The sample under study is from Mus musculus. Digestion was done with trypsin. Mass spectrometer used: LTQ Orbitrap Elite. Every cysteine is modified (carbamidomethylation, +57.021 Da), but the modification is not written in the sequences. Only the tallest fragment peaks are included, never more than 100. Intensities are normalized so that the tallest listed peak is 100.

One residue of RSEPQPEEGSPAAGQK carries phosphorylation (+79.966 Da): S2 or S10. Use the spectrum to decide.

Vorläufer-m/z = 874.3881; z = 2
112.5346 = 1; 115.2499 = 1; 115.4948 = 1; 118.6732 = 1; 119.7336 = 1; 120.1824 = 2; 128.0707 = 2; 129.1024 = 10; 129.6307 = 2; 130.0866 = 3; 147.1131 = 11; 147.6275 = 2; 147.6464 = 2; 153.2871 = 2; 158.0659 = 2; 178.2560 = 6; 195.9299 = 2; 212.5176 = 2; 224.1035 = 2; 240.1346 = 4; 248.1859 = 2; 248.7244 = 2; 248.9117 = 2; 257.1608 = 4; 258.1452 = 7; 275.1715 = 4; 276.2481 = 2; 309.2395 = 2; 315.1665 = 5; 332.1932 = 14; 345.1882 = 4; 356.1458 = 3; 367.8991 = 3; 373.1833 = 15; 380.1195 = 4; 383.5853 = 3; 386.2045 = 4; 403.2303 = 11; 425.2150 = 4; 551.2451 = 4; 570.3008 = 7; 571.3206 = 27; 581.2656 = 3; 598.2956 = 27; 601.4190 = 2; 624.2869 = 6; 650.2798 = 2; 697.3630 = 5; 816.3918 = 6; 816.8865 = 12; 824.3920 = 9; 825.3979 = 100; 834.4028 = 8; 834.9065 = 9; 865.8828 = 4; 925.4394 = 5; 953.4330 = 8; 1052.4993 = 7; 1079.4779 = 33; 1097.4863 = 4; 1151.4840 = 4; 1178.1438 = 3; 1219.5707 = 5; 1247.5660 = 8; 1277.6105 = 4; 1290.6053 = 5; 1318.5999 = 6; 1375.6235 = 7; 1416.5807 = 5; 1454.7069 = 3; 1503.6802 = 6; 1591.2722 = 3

Modified at S10: RSEPQPEEGS[+79.9663]PAAGQK. What is seen for b3+ at 373.1833, b5+ at 598.2956 and b7+ at 824.3920 fits S10 and does not fit S2.

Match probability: 0.99
Annotation: y1-H2O+ = 129.1024; y1-NH3+ = 130.0866; y1+ = 147.1131; PAA internal = 240.1346; y2-H2O+ = 257.1608; y2-NH3+ = 258.1452; y2+ = 275.1715; y3-NH3+ = 315.1665; y3+ = 332.1932; a3+ = 345.1882; PEE internal = 356.1458; b3+ = 373.1833; y4-NH3+ = 386.2045; y4+ = 403.2303; PAAGQ internal = 425.2150; a5+ = 570.3008; y6+ = 571.3206; b5-NH3+ = 581.2656; b5+ = 598.2956; b12-H3PO4++ = 624.2869; y8-H3PO4+ = 697.3630; b7+ = 824.3920; precursor-H3PO4++ = 825.3979; a8+ = 925.4394; b8+ = 953.4330; y11-H3PO4+ = 1052.4993; b10-H3PO4+ = 1079.4779; b12-H3PO4+ = 1247.5660; y13-H3PO4+ = 1277.6105; b13-H3PO4+ = 1318.5999; b14-H3PO4+ = 1375.6235; b13+ = 1416.5807; b15-H3PO4+ = 1503.6802